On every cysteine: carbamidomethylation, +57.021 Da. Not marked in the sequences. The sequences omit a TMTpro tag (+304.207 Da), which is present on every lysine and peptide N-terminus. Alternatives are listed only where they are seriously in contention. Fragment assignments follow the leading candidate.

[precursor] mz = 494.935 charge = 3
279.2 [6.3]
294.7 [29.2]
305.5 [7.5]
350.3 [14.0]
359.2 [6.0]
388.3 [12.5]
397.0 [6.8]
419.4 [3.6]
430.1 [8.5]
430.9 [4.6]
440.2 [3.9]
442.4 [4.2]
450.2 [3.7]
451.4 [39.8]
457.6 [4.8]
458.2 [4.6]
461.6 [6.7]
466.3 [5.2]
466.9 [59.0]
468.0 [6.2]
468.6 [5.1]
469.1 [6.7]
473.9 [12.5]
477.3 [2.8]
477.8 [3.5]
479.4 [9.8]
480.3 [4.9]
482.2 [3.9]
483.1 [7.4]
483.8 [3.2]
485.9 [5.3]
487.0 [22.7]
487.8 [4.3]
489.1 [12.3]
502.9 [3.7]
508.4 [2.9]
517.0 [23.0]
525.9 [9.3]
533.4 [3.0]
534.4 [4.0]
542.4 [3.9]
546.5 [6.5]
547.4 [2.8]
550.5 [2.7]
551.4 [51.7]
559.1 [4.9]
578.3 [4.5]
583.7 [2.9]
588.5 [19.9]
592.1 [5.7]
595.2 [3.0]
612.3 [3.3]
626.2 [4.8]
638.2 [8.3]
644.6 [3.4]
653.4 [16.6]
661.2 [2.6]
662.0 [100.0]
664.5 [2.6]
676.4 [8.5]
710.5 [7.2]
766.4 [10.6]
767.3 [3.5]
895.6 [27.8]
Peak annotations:
y2(2+): 294.7
y6(3+) or y3-H2O(2+): 350.3
y1: 451.4
y5(2+): 466.9
parent-H2O(3+): 489.1
b6(2+): 517.0
b2: 551.4
y2: 588.5
b3: 638.2
b4: 766.4
b4 13C: 767.3
b5: 895.6
Ranked matches:
1. MDSQEHK 95%
Modified residues: only the fixed ones; Protein: Beta-crystallin B1 (Crybb1, Q9WVJ5); Position in protein: 142-148; Neutral mass: 1481.783 Da; Residues whose order the peaks leave open: M1-D2

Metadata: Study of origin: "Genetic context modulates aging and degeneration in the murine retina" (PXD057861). The specimen is from Mus musculus. The sample: material: retina; mixed conditions: nine mouse strains at 4, 12 and 18 months, both sexes, plus pooled carrier channel. The sample was digested using trypsin. Fragment spectra were generated by CID and measured on Orbitrap Eclipse. The fragment scans are low resolution (about ±0.5 m/z).